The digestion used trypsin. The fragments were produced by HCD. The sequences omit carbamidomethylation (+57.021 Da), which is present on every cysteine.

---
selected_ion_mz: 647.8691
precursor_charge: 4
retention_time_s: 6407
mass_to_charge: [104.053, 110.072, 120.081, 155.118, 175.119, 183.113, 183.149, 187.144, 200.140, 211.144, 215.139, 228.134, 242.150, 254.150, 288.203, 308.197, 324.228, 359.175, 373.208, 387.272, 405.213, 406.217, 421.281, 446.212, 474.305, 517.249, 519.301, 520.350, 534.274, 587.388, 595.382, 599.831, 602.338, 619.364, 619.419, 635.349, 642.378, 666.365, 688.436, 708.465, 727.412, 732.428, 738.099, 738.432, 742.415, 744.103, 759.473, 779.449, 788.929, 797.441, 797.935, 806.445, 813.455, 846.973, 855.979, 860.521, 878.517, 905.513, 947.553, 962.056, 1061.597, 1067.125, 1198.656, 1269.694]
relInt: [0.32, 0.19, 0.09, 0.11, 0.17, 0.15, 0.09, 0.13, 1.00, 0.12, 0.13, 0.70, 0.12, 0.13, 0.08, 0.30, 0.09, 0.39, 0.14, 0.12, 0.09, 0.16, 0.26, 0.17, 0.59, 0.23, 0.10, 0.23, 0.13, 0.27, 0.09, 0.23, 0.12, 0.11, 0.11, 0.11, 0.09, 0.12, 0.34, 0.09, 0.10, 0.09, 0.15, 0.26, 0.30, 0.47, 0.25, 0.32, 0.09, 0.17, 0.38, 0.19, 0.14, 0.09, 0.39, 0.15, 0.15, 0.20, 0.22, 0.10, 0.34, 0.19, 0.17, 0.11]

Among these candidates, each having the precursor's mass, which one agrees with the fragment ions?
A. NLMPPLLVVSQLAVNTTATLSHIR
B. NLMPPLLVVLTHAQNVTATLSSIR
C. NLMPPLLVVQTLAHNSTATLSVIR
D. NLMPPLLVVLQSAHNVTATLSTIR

C: NLMPPLLVVQTLAHNSTATLSVIR. Matched b and y ions: 13 for A, 15 for B, 26 for C and 13 for D.

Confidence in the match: 99%
Explained peaks: 104.053: imm(M), 110.072: imm(H), 175.119: y1+, 183.149: internal-PL-CO, 187.144: internal-TL-CO, 200.140: a2+, 211.144: internal-PL, 215.139: internal-TL, 228.134: b2+, 288.203: y2+, 308.197: internal-PPL, 324.228: internal-PLL, 359.175: b3+, 373.208: internal-ATLS, 387.272: y3+, 421.281: internal-PPLL, 474.305: y4+, 520.350: internal-PPLLV, 587.388: y5+, 599.831: y11++, 619.364: y23++++, 619.419: internal-PPLLVV, 635.349: y12++, 666.365: b6+, 688.436: y6+, 742.415: y14++, 744.103: y21+++, 759.473: y7+, 779.449: b7+, 797.441: y15-H2O++, 797.935: y15-NH3++, 806.445: y15++, 846.973: y16-H2O++, 855.979: y16++, 860.521: y8+, 878.517: b8+, 905.513: y17++, 947.553: y9+, 962.056: y18++, 1061.597: y10+, 1067.125: y20++, 1198.656: y11+, 1269.694: y12+